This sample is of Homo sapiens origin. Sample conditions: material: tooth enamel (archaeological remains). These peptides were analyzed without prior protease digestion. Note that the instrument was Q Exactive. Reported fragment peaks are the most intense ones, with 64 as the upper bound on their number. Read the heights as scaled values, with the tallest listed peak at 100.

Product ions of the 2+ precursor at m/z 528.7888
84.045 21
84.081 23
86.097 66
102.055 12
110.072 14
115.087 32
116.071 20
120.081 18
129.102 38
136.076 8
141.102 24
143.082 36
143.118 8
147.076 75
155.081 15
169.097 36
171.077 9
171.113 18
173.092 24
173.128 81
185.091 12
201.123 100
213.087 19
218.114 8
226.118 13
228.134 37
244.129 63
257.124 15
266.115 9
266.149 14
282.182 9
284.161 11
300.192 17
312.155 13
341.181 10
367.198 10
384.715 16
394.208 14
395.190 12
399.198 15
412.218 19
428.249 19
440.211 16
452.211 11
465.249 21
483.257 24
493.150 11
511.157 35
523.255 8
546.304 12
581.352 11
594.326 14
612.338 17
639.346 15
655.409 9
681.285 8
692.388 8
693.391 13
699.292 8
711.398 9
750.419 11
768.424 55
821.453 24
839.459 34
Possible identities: {"TVVQPSVGAAAG": "99%"}
Modified residues: none | Molecular formula: C45H77N13O16 | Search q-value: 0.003 | Source protein: Alpha-2-HS-glycoprotein (AHSG, P02765) | Measured neutral mass: 1055.563 Da | Order not shown by the fragments: T1-V2, P5-S6, A11-G12
Identified fragments:
imm Q-NH3: 84.045
y2: 147.076
a2: 173.128
b2: 201.123
y3: 218.114
int(SVG-H2O): 226.118
int(VGA): 228.134
int(SVG): 244.129
int(PSV-H2O): 266.149
b3-H2O: 282.182
int(PSV): 284.161
b3: 300.192
int(PSVG): 341.181
int(VQPS): 412.218
b4: 428.249
int(PSVGAA): 483.257
b6-H2O: 594.326
b6: 612.338
b7-H2O: 693.391
b7: 711.398
b8-H2O: 750.419
b8: 768.424
b9-H2O: 821.453
b9: 839.459